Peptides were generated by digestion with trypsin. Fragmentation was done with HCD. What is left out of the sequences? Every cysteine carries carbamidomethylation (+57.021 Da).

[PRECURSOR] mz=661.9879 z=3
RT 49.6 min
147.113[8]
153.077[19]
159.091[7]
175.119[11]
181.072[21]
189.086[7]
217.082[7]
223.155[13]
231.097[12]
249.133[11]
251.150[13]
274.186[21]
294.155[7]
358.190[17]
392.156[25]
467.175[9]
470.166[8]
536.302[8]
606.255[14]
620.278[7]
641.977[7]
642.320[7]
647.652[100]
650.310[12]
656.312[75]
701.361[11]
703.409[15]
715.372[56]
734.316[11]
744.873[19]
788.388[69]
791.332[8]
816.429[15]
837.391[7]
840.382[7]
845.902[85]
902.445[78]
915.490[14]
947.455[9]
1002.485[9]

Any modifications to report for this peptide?
Yes: carbamylation on the N-terminus.

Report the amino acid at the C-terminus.
Residue: arginine (R).

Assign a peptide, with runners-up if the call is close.
(+43.01)-HLDSSSNERPDISSIQR
Est. probability: 0.99

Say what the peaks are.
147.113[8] ?
153.077[19] a1+
159.091[7] ?
175.119[11] y1+
181.072[21] b1+
189.086[7] ?
217.082[7] ?
223.155[13] ?
231.097[12] ?
249.133[11] ?
251.150[13] ?
274.186[21] ?
294.155[7] b2+
358.190[17] ?
392.156[25] ?
467.175[9] ?
470.166[8] ?
536.302[8] y9++
606.255[14] ?
620.278[7] ?
641.977[7] ?
642.320[7] ?
647.652[100] ?
650.310[12] ?
656.312[75] precursor-NH3+++
701.361[11] y12++
703.409[15] y6+
715.372[56] ?
734.316[11] ?
744.873[19] y13++
788.388[69] y14++
791.332[8] ?
816.429[15] ?
837.391[7] y15-NH3++
840.382[7] ?
845.902[85] y15++
902.445[78] y16++
915.490[14] y8+
947.455[9] ?
1002.485[9] ?

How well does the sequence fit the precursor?
The expected m/z is 661.9875, making the error +0.6 ppm.

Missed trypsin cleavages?
No site was missed.